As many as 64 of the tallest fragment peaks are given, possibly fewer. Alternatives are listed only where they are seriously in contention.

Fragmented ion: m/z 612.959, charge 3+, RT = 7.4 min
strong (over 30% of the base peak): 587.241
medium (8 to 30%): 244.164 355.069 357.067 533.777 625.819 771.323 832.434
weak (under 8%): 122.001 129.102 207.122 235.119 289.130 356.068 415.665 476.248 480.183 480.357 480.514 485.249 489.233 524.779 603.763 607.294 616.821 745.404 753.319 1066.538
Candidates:
* REEGDPSPHSGGVC(cam)KPK | strong
Explained intensity: 80% | Observed mass: 1835.855 Da | Residues whose order the peaks leave open: R1-D5, P6-S7, V13-K15, P16-K17
Peak assignments: 244.164 [y2 +PK], 745.404 [y7], 832.434 [y8 +S], 485.249 [y9(2+) +H], 1066.538 [y10 +P], 533.777 [y10(2+)], 625.819 [y12(2+) +PS], 587.241 [b5], 771.323 [b7 +PS], 603.763 [b12(2+)], 129.102 [y1-H2O], 476.248 [y9-H2O(2+)], 524.779 [y10-H2O(2+)], 616.821 [y12-H2O(2+)], 753.319 [b7-H2O], 607.294 [precursor-NH3(3+)], 235.119 [internal PH], 289.130 [internal C(cam)K]

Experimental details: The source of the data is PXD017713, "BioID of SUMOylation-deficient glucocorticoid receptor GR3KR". The sample was sourced from Homo sapiens. The sample: strain: Flp-In 293 T-REx; material: cells; genotype: BirA*-GR3KR SUMOylation-deficient glucocorticoid receptor (K277,293,703R), tetracycline-inducible; treatment: dexamethasone; time: 6 h; extract: Strep-Tactin biotin pull-down. Protein cleavage by trypsin. Acquired on LTQ Orbitrap Elite with HCD.